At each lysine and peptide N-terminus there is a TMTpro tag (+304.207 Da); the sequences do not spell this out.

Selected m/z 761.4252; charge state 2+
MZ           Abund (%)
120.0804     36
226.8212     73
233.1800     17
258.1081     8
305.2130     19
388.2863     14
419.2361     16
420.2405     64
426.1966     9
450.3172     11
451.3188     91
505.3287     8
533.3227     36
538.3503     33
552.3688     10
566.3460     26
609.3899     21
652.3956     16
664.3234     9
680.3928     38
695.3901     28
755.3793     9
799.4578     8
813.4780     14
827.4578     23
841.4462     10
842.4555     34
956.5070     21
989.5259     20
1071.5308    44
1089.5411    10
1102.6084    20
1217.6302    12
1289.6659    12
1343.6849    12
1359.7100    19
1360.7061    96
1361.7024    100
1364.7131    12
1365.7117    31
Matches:
1. DLFFEDK 0.99
PTMs: only the fixed ones | Precursor mass error: -0.9 ppm | Bonds covered: 6 of 6
Identified fragments: y1 = 451.3188, y2 = 566.3460, y3 = 695.3901, y4 = 842.4555, y5 = 989.5259, y6 = 1102.6084, b1 = 420.2405, b2 = 533.3227, b3 = 680.3928, b4 = 827.4578, b5 = 956.5070, b6 = 1071.5308, a2 = 505.3287, a3 = 652.3956, imm. F = 120.0804, tag ion = 305.2130

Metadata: Peptides were produced with trypsin as the protease. MS/MS acquired on Orbitrap Fusion Lumos.